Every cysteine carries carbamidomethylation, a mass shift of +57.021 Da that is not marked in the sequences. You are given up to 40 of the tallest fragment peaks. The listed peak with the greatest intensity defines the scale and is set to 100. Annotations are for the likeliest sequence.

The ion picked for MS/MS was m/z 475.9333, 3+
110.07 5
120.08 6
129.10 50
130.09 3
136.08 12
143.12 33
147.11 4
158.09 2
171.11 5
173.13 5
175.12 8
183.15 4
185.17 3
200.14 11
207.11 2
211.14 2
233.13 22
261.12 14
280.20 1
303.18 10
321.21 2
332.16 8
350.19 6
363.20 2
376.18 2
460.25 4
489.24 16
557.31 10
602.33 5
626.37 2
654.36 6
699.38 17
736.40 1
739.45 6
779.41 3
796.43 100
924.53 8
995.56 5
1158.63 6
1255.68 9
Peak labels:
mz,ion
175.12,y1 +R
303.18,y2 +Q
489.24,y4 +GE
602.33,y5 +I
699.38,y6 +P
350.19,y6 2+
796.43,y7 +P
924.53,y8 +K
995.56,y9 +A
1158.63,y10 +Y
1255.68,y11 +P
171.11,b2 +GI
158.09,y1-NH3
779.41,y7-NH3
143.12,a2
183.15,internal IP-CO
200.14,internal AK
211.14,internal IP
233.13,internal PY-CO
261.12,internal PY
332.16,internal PYA
363.20,internal YAK
460.25,internal PYAK
557.31,internal PYAKP
654.36,internal PYAKPP
136.08,Imm-Y
ID: GIPYAKPPIGEQR
Confidence: secure, 99%
Alternatives: n/a
Monoisotopic mass: 1424.7776 Da
Mass error: +0.3 ppm
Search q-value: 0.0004
Protein match: Carboxylic ester hydrolase (A0A5Q0TZ03)
Organism: Spodoptera frugiperda
Order taken from the database: G1-I2, G10-E11

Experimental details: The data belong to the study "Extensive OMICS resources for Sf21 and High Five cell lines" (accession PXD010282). The study covers Spodoptera frugiperda and Trichoplusia ni. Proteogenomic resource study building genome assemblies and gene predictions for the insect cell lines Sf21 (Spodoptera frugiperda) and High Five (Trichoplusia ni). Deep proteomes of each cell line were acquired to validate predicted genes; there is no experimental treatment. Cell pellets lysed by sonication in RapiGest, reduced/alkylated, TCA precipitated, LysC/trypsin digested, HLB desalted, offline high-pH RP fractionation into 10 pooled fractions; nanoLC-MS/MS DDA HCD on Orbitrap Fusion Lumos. Sample conditions: strain: Sf21; material: cells; extract: tryptic peptides, high pH reversed-phase prefractionated; method: MaxQuant Andromeda peak list, HCD FTMS. The peptides come from proteins digested with trypsin. Fragment m/z values are singly charged equivalents where a charge could be assigned, and as recorded otherwise.